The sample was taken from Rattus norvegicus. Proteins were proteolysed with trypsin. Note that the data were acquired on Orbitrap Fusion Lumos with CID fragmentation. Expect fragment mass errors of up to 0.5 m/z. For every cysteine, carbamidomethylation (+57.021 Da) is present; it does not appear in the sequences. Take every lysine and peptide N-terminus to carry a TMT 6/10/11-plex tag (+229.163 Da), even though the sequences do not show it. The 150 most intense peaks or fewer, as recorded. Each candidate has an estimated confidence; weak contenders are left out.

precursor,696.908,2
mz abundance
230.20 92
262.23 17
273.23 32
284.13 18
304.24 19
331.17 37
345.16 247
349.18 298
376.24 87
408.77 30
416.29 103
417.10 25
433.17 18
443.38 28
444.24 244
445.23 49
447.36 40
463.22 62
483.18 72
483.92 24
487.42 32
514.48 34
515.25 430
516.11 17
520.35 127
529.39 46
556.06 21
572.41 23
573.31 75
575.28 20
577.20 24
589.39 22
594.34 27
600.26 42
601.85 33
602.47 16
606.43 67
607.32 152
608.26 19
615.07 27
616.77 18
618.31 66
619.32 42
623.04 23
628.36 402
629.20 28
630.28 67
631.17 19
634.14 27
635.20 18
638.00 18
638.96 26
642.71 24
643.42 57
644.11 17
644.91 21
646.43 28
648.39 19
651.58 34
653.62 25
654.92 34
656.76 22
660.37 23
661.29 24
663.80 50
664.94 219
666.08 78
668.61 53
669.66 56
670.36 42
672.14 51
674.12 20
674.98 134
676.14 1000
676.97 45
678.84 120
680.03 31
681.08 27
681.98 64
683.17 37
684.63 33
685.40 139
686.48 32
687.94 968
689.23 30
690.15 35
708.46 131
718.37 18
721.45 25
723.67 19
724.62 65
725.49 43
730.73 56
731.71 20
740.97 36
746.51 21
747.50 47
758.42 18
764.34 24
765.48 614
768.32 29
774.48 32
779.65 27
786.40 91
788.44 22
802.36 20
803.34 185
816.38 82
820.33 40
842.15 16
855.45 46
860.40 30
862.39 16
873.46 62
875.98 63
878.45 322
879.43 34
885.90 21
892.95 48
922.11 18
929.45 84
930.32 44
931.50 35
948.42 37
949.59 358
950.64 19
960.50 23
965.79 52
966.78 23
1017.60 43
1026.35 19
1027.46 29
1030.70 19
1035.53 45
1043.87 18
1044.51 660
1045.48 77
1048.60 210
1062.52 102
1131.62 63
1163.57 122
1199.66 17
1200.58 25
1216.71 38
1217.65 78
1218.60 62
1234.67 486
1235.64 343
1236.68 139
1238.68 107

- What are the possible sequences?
  DVALGTSGSK
Chance of being right: 0.99

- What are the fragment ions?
  345.16	b1
376.24	y1
416.29	a2
444.24	b2
463.22	y2
515.25	b3
516.11	b3 13C
520.35	y3
607.32	y4
608.26	y4 13C
628.36	b4
629.20	b4 13C
685.40	b5
686.48	b5 13C
687.94	precursor-H2O 2+
708.46	y5
747.50	y6-H2O
765.48	y6
786.40	b6
855.45	b7-H2O
873.46	b7
878.45	y7
879.43	y7 13C
949.59	y8
950.64	y8 13C
1017.60	b9
1048.60	y9

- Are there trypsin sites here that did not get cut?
  There are none.

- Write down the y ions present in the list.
  y1, y2, y3, y4, y5, y6, y7, y8 and y9.

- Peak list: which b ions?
  b1, b2, b3, b4, b5, b6, b7 and b9.